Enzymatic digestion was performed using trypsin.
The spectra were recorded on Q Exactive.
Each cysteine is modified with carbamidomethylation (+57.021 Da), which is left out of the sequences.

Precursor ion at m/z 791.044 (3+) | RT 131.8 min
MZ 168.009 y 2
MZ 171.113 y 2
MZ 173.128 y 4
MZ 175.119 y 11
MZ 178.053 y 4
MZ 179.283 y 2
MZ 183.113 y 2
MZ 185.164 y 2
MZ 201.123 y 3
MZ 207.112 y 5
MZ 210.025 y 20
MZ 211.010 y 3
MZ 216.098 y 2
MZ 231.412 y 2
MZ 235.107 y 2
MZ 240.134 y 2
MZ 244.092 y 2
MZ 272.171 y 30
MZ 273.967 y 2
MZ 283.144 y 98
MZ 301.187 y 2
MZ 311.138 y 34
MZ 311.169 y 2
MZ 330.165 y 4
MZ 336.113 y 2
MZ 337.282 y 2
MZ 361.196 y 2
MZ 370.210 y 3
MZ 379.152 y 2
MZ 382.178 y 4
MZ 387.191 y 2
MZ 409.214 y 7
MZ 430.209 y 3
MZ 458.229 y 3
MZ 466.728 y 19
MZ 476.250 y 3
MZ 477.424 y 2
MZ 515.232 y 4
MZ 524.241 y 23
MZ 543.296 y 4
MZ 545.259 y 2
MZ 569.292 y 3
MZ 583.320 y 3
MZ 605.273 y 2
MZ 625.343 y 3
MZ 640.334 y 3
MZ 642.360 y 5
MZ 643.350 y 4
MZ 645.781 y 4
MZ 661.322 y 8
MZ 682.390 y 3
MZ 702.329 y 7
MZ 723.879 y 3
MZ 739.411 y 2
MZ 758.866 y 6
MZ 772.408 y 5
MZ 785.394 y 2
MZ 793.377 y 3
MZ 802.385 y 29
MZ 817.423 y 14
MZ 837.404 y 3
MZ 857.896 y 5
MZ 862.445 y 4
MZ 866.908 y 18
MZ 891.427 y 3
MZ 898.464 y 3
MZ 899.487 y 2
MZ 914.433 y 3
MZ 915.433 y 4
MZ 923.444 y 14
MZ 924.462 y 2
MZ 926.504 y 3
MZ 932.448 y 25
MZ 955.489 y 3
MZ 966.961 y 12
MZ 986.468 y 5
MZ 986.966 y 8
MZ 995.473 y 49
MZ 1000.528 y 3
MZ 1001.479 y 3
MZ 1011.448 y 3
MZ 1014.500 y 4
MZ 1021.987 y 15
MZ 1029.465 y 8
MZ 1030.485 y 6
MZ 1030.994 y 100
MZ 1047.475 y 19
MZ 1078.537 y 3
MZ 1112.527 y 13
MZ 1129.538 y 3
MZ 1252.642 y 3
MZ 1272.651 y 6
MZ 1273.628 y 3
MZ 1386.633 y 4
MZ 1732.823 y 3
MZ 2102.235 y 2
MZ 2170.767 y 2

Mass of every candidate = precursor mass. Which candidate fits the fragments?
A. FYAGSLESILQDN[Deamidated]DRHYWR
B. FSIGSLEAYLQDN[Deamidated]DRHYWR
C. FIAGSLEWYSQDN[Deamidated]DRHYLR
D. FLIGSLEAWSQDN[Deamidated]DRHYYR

Answer: A

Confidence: 0.99
Fragment annotation: 173.128 -> int. SL-CO, 175.119 -> y1, 183.113 -> int. SL-H2O, 201.123 -> int. SL, 207.112 -> int. YA-CO, 216.098 -> int. AGS, 235.107 -> int. YA, 244.092 -> int. QD, 283.144 -> a2, 311.138 -> b2, 330.165 -> int. SLE, 361.196 -> y2, 382.178 -> b3, 409.214 -> y5 2+, 466.728 -> y6 2+, 515.232 -> y7-H2O 2+, 524.241 -> y7 2+, 645.781 -> y9 2+, 661.322 -> y4, 702.329 -> y10 2+, 758.866 -> y11 2+, 793.377 -> y12-H2O 2+, 802.385 -> y12 2+, 817.423 -> y5, 857.896 -> y13-H2O 2+, 866.908 -> y13 2+, 914.433 -> y6-H2O, 915.433 -> y6-NH3, 923.444 -> y14 2+, 932.448 -> y6, 966.961 -> y15 2+, 986.468 -> y16-H2O 2+, 986.966 -> y16-NH3 2+, 995.473 -> y16 2+, 1021.987 -> y17-H2O 2+, 1029.465 -> y7-H2O, 1030.994 -> y17 2+, 1047.475 -> y7, 1112.527 -> y18 2+, 1386.633 -> y10-NH3, 1732.823 -> y13